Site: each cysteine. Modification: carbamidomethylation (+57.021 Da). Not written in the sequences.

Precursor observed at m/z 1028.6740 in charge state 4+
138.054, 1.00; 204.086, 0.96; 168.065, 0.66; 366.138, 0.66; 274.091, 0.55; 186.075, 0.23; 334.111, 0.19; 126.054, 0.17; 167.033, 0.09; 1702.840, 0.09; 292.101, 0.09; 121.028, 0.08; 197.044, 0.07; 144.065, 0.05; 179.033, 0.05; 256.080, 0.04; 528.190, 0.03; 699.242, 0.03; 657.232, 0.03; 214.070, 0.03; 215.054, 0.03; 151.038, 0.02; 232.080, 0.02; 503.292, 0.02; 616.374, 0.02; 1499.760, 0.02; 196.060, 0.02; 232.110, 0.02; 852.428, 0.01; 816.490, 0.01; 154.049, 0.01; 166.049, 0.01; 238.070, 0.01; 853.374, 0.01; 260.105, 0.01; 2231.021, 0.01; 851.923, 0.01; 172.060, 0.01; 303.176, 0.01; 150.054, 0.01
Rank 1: CVYN(HexNAc6Hex5NeuAc2)FSILTVQR isolated at M+1
P(correct): 0.90
Modified residues: an N-glycan of composition HexNAc6Hex5NeuAc2 on N4
Calculated monoisotopic mass: 4109.6914 Da
Explained intensity: 83%
Bonds covered: 5 of 11
Peak annotations:
138.054, 1.00 = oxonium HexNAc fragment; 204.086, 0.96 = oxonium HexNAc; 168.065, 0.66 = oxonium HexNAc-2H2O; 366.138, 0.66 = oxonium HexHexNAc; 274.091, 0.55 = oxonium NeuAc-H2O; 186.075, 0.23 = oxonium HexNAc-H2O; 334.111, 0.19 = ?; 126.054, 0.17 = ?; 167.033, 0.09 = ?; 1702.840, 0.09 = Y1; 292.101, 0.09 = oxonium NeuAc; 121.028, 0.08 = ?; 197.044, 0.07 = ?; 144.065, 0.05 = oxonium HexNAc fragment; 179.033, 0.05 = ?; 256.080, 0.04 = ?; 528.190, 0.03 = oxonium Hex2HexNAc; 699.242, 0.03 = ?; 657.232, 0.03 = oxonium HexHexNAcNeuAc; 214.070, 0.03 = ?; 215.054, 0.03 = ?; 151.038, 0.02 = ?; 232.080, 0.02 = ?; 503.292, 0.02 = y4; 616.374, 0.02 = y5; 1499.760, 0.02 = Y0; 196.060, 0.02 = ?; 232.110, 0.02 = a2; 852.428, 0.01 = Y1++ isotope; 816.490, 0.01 = y7; 154.049, 0.01 = ?; 166.049, 0.01 = ?; 238.070, 0.01 = ?; 853.374, 0.01 = ?; 260.105, 0.01 = b2; 2231.021, 0.01 = ?; 851.923, 0.01 = Y1++; 172.060, 0.01 = ?; 303.176, 0.01 = y2; 150.054, 0.01 = ?

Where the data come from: The specimen is from Equus caballus. Sample details: material: pregnant mare serum gonadotropin product; product: company A. The digesting enzyme was trypsin. The instrument used was Q Exactive.